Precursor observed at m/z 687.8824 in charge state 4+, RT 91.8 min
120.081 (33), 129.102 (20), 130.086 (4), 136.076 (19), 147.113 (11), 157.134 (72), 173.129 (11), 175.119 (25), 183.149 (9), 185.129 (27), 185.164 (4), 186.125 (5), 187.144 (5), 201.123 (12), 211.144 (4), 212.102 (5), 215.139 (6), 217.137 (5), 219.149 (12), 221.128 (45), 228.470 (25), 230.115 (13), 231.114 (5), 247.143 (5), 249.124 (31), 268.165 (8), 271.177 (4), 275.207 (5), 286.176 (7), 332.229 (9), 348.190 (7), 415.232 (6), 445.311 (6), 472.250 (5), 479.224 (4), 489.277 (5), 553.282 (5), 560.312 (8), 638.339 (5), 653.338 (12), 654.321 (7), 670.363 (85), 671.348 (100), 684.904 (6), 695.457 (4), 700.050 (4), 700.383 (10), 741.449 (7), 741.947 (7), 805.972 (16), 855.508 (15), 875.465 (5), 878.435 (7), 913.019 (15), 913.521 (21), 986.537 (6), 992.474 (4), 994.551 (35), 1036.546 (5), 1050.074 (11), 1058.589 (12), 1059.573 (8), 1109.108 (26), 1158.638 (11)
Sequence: AITFVTQYDVELFQRIEHLIGKK
Match probability: 0.99
Other possibilities: nothing close
Mods: none; Theoretical neutral mass: 2747.5010 Da; Intensity explained: 45%; Backbone bonds with an ion: 16 of 22; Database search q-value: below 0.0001; Observed mass: 2747.500 Da; Order taken from the database: A1-I2, F13-E17, H18-L19
Labelled peaks: y1 147.113, y2 275.207, y3 332.229, y4 445.311, y6 695.457, y11(2+) 684.904, y12(2+) 741.449, y13(2+) 805.972, y14(2+) 855.508, y15(2+) 913.019, y16(2+) 994.551, y17(2+) 1058.589, y18(2+) 1109.108, y19(2+) 1158.638, b2 185.129, b3 286.176, y1-H2O 129.102, y1-NH3 130.086, y17-NH3(2+) 1050.074, b3-H2O 268.165, b4-H2O 415.232, a2 157.134, TFV internal 348.190, immonium F 120.081, immonium Y 136.076, y12(2+)+i 741.947, y15(2+)+i 913.521

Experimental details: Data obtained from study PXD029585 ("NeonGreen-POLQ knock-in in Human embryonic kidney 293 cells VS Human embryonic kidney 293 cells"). Sample organism: Homo sapiens. Sample conditions: strain: HEK-293T; material: nuclear extract; extract: mNeonGreen-Trap immunoprecipitation. Peptides were produced with trypsin as the protease. The fragmentation method was HCD, and the measurements were made on Orbitrap Exploris 480.